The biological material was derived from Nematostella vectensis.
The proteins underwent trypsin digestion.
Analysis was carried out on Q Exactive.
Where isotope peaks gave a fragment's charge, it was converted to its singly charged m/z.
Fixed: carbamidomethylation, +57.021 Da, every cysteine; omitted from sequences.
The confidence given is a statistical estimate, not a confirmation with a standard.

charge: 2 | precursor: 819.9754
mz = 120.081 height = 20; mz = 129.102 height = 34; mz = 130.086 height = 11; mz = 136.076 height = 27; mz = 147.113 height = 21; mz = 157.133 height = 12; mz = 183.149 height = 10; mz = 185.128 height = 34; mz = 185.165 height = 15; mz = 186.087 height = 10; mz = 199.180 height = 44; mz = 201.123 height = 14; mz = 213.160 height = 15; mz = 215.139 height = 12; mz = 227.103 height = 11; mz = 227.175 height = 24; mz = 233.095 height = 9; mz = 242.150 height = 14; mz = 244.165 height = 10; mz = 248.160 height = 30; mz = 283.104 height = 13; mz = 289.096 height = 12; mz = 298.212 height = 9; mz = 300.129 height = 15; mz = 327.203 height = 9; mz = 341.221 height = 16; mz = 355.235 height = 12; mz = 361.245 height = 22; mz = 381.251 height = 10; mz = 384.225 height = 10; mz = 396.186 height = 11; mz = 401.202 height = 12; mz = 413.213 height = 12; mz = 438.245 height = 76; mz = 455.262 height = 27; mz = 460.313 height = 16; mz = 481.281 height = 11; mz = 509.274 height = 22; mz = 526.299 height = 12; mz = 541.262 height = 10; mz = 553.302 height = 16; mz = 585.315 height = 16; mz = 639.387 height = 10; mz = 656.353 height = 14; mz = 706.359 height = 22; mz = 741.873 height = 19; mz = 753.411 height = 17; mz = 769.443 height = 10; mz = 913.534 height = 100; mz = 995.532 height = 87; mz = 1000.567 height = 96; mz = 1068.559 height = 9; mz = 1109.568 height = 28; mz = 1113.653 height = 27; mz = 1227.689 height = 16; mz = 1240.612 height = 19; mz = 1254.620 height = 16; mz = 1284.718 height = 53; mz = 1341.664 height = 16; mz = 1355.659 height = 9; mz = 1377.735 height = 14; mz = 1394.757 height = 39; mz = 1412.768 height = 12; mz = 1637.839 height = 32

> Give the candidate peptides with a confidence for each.
* ILQGNLSPENIVITK 99%

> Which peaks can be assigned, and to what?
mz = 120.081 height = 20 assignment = ?; mz = 129.102 height = 34 assignment = y1-18; mz = 130.086 height = 11 assignment = y1-17; mz = 136.076 height = 27 assignment = ?; mz = 147.113 height = 21 assignment = y1; mz = 157.133 height = 12 assignment = ?; mz = 183.149 height = 10 assignment = ?; mz = 185.128 height = 34 assignment = ?; mz = 185.165 height = 15 assignment = IV-28 internal; mz = 186.087 height = 10 assignment = QG internal; mz = 199.180 height = 44 assignment = a2; mz = 201.123 height = 14 assignment = LS internal; mz = 213.160 height = 15 assignment = IV internal; mz = 215.139 height = 12 assignment = IT internal; mz = 227.103 height = 11 assignment = PE internal; mz = 227.175 height = 24 assignment = b2; mz = 233.095 height = 9 assignment = ?; mz = 242.150 height = 14 assignment = LQ internal; mz = 244.165 height = 10 assignment = ?; mz = 248.160 height = 30 assignment = y2; mz = 283.104 height = 13 assignment = ?; mz = 289.096 height = 12 assignment = ?; mz = 298.212 height = 9 assignment = ?; mz = 300.129 height = 15 assignment = QGN internal; mz = 327.203 height = 9 assignment = NIV internal; mz = 341.221 height = 16 assignment = ?; mz = 355.235 height = 12 assignment = b3; mz = 361.245 height = 22 assignment = y3; mz = 381.251 height = 10 assignment = ?; mz = 384.225 height = 10 assignment = ?; mz = 396.186 height = 11 assignment = ?; mz = 401.202 height = 12 assignment = ?; mz = 413.213 height = 12 assignment = LQGN internal; mz = 438.245 height = 76 assignment = ?; mz = 455.262 height = 27 assignment = ?; mz = 460.313 height = 16 assignment = y4; mz = 481.281 height = 11 assignment = ?; mz = 509.274 height = 22 assignment = b5-17; mz = 526.299 height = 12 assignment = b5; mz = 541.262 height = 10 assignment = ?; mz = 553.302 height = 16 assignment = PENIV internal; mz = 585.315 height = 16 assignment = ?; mz = 639.387 height = 10 assignment = b6; mz = 656.353 height = 14 assignment = ?; mz = 706.359 height = 22 assignment = ?; mz = 741.873 height = 19 assignment = ?; mz = 753.411 height = 17 assignment = ?; mz = 769.443 height = 10 assignment = ?; mz = 913.534 height = 100 assignment = y8; mz = 995.532 height = 87 assignment = ?; mz = 1000.567 height = 96 assignment = y9; mz = 1068.559 height = 9 assignment = ?; mz = 1109.568 height = 28 assignment = ?; mz = 1113.653 height = 27 assignment = y10; mz = 1227.689 height = 16 assignment = y11; mz = 1240.612 height = 19 assignment = ?; mz = 1254.620 height = 16 assignment = ?; mz = 1284.718 height = 53 assignment = y12; mz = 1341.664 height = 16 assignment = ?; mz = 1355.659 height = 9 assignment = ?; mz = 1377.735 height = 14 assignment = ?; mz = 1394.757 height = 39 assignment = y13-18; mz = 1412.768 height = 12 assignment = y13; mz = 1637.839 height = 32 assignment = ?

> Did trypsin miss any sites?
Zero.

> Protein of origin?
Protein kinase domain-containing protein (NEMVEDRAFT_v1g100135, A7S0J5), residues 162 to 176.

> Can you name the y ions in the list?
y1, y2, y3, y4, y8, y9, y10, y11, y12 and y13.

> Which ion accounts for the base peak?
The ion y8 accounts for m/z 913.534: the last 8 residues (PENIVITK), charge 1+.